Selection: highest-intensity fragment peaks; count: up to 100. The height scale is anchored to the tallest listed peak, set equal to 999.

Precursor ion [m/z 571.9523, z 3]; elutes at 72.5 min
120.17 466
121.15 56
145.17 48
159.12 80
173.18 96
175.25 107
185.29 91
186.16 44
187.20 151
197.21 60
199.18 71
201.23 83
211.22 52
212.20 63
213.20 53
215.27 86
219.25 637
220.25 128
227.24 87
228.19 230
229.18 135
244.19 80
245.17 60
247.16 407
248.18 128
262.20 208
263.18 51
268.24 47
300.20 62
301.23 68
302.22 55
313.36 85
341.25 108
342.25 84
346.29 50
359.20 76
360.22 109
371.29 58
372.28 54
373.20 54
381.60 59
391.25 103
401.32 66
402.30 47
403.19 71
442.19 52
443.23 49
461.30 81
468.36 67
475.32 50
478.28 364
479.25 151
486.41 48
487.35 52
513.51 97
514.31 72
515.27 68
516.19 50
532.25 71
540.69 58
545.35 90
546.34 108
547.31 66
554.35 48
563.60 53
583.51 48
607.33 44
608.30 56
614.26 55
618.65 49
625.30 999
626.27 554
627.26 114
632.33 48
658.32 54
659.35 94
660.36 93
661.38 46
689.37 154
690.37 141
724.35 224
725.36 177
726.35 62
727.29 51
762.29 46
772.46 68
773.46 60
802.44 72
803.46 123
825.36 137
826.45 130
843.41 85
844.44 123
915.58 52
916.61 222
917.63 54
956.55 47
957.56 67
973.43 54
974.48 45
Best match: FVITANDQTVFSESR - 0.99
PTMs: none | Share of listed intensity explained: 40% | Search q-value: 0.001 | Residues whose order the peaks leave open: F1-V2, N6-Q8
Ions assigned: 120.17 [immonium F], 175.25 [y1], 219.25 [a2], 244.19 [y2-H2O], 247.16 [b2], 262.20 [y2], 313.36 [y5^2], 360.22 [b3], 391.25 [y3], 461.30 [b4], 478.28 [y4], 479.25 [y4+i], 532.25 [b5], 545.35 [b10^2], 607.33 [y5-H2O], 608.30 [y5-NH3], 625.30 [y5], 724.35 [y6], 825.36 [y7]

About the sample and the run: Experimental condition: organism: Salmonella enterica serovar Typhimurium; material: cells; medium: M9CA medium with glucose. Protease used: trypsin. Instrument: Orbitrap Fusion Lumos. Fragment m/z values are accurate only to about 0.5.